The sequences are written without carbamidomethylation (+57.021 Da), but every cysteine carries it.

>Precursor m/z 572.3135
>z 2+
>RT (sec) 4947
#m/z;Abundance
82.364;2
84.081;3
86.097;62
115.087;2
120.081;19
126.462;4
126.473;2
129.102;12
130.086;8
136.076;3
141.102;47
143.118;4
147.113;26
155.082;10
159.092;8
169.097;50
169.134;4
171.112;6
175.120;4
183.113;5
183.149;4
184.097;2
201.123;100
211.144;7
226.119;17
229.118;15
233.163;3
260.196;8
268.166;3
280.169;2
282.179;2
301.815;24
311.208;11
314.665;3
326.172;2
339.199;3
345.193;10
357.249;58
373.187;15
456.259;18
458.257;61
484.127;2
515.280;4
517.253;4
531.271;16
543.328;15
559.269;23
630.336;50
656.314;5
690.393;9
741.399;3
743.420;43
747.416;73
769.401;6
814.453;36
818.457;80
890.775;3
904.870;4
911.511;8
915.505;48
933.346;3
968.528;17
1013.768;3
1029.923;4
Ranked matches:
1. DLPAGFWPLK - 0.99
Mods: none | Precursor mass error: +0.0 ppm | From protein: Uncharacterized protein (SMACR_03280, A0A8S9A1M6) | Residues: 91-100 | Organism: Sordaria macrospora | Observed mass: 1142.612 Da
Assigned peaks: 84.081: immonium K-17, 86.097: immonium L/I, 120.081: immonium F, 129.102: y1-18, 130.086: y1-17, 141.102: int PA-28, 147.113: y1, 159.092: immonium W, 169.097: int PA, 183.149: int LP-28, 201.123: a2, 211.144: int LP, 226.119: int PAG, 229.118: b2, 260.196: y2, 282.179: int LPA, 326.172: b3, 339.199: int LPAG, 357.249: y3, 373.187: int PAGF, 458.257: y8^2, 543.328: y4, 559.269: int PAGFW, 656.314: int PAGFWP, 690.393: y5, 747.416: y6, 818.457: y7, 915.505: y8

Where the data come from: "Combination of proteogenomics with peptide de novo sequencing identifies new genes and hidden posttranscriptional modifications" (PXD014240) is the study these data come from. The sample under study is from Sordaria macrospora. Experimental condition: strain: R19027 (wild type); genotype: wild type; genome: PRJNA391581; material: mycelium; time: 7 days; medium: BMM liquid medium; method: trypsin digestion, pH 8. The peptides come from proteins digested with trypsin.